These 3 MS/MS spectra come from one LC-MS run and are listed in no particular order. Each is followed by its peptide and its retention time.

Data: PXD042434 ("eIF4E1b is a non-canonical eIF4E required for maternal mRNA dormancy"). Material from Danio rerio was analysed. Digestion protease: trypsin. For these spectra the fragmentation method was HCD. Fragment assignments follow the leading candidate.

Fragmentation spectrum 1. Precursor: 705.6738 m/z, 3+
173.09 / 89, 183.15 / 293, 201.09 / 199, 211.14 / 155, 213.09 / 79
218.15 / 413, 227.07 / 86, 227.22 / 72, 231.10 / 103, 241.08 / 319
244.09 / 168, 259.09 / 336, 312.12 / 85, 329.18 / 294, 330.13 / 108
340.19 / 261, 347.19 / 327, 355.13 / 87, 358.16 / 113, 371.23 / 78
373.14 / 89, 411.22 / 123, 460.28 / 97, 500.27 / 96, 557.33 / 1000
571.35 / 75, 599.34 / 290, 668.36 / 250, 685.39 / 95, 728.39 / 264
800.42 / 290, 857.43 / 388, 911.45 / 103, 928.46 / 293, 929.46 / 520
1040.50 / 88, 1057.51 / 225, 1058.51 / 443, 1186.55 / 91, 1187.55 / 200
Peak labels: 218.15 y2 +AK, 347.19 y3 +E, 460.28 y4 +I, 557.33 y5 +P, 685.39 y6 +Q, 800.42 y7 +D, 929.46 y8 +E, 1058.51 y9 +E, 1187.55 y10 +E, 371.23 b3 +KIE, 500.27 b4 +E, 599.34 b5 +V, 728.39 b6 +E, 857.43 b7 +E, 928.46 b8 +A, 1057.51 b9 +E, 1186.55 b10 +E, 329.18 y3-H2O, 668.36 y6-NH3, 571.35 a5, 173.09 internal EA-CO, 183.15 internal PI-CO, 201.09 internal EA, 211.14 internal PI, 231.10 internal EE-CO, 241.08 internal EE-H2O, 244.09 internal DQ, 259.09 internal EE, 312.12 internal EEA-H2O, 330.13 internal EEA, 340.19 internal PIE, 355.13 internal EDQ-H2O, 358.16 internal EEV, 373.14 internal EDQ, 411.22 internal PIEA
Proposed peptide: KIEEVEEAEEEDQPIEAK, high
Eluted at 51.1 min

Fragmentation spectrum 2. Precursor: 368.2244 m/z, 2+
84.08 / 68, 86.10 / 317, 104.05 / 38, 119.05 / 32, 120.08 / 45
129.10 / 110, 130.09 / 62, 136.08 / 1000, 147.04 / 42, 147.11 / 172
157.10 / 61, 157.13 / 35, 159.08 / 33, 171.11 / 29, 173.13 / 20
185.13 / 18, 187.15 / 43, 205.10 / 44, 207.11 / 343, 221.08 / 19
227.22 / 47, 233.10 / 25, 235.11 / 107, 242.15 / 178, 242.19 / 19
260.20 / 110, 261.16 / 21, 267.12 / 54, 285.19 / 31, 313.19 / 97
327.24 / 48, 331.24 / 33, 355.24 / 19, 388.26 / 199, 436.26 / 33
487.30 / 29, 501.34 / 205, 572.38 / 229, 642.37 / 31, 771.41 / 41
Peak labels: 147.11 y1 +K, 260.20 y2 +I, 331.24 y3 +A, 388.26 y4 +G, 501.34 y5 +I, 572.38 y6 +A, 235.11 b2 +YA, 129.10 y1-H2O, 130.09 y1-NH3, 242.19 y2-H2O, 207.11 a2, 157.13 internal AI-CO, 171.11 internal IG, 185.13 internal AI, 242.15 internal AIG, 313.19 internal AIGA, 355.24 internal IGAI, 84.08 imm. K-NH3, 86.10 imm. L/I, 136.08 imm. Y
Proposed peptide: YAIGAIK, high
Eluted at 41.8 min

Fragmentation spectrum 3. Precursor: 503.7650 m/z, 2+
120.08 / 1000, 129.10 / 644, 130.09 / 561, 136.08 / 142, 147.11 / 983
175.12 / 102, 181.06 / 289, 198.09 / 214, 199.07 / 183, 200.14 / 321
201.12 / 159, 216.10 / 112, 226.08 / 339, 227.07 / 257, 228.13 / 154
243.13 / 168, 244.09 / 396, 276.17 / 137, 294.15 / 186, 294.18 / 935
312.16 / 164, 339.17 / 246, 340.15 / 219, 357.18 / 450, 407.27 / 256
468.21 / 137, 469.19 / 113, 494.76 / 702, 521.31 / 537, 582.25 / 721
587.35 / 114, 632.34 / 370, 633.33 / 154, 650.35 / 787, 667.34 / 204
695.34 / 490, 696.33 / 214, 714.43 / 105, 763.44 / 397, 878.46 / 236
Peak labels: 147.11 y1 +K, 294.18 y2 +F, 407.27 y3 +L, 521.31 y4 +N, 650.35 y5 +E, 763.44 y6 +L, 878.46 y7 +D, 244.09 b2 +QD, 357.18 b3 +L, 129.10 y1-H2O, 130.09 y1-NH3, 276.17 y2-H2O, 632.34 y5-H2O, 633.33 y5-NH3, 226.08 b2-H2O, 227.07 b2-NH3, 339.17 b3-H2O, 340.15 b3-NH3, 468.21 b4-H2O, 469.19 b4-NH3, 582.25 b5-H2O, 695.34 b6-H2O, 696.33 b6-NH3, 216.10 a2, 494.76 parent-H2O++, 200.14 internal NL-CO, 228.13 internal NL, 243.13 internal LE, 120.08 imm. F
Proposed peptide: QDLENLFK, high
Eluted at 77.3 min